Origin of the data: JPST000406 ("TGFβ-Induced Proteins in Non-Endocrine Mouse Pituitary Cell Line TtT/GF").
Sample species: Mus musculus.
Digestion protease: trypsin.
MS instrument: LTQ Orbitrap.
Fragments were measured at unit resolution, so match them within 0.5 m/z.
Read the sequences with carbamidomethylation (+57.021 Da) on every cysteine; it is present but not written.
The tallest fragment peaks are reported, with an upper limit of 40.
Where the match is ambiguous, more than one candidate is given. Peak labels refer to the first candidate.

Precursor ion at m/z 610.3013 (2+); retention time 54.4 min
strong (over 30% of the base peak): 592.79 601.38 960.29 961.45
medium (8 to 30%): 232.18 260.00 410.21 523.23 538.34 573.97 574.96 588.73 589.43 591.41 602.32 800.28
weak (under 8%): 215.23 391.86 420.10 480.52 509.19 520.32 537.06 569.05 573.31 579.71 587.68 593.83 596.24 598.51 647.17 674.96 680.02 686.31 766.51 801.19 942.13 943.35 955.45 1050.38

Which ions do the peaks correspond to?
m/z 410.21: y4
m/z 523.23: y5 +L
m/z 686.31: y6 +Y
m/z 800.28: y7 +N
m/z 960.29: y8 +C
m/z 260.00: b2 +CV
m/z 420.10: b3 +C
m/z 943.35: y8-NH3
m/z 680.02: b5-NH3
m/z 1050.38: b9-NH3
m/z 232.18: a2
m/z 601.38: precursor-H2O(2+)
m/z 801.19: y7 iso1
m/z 961.45: y8 iso1

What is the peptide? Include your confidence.
CVCNYLGTVK[+6.0201]
Est. probability: 0.99
Also possible: none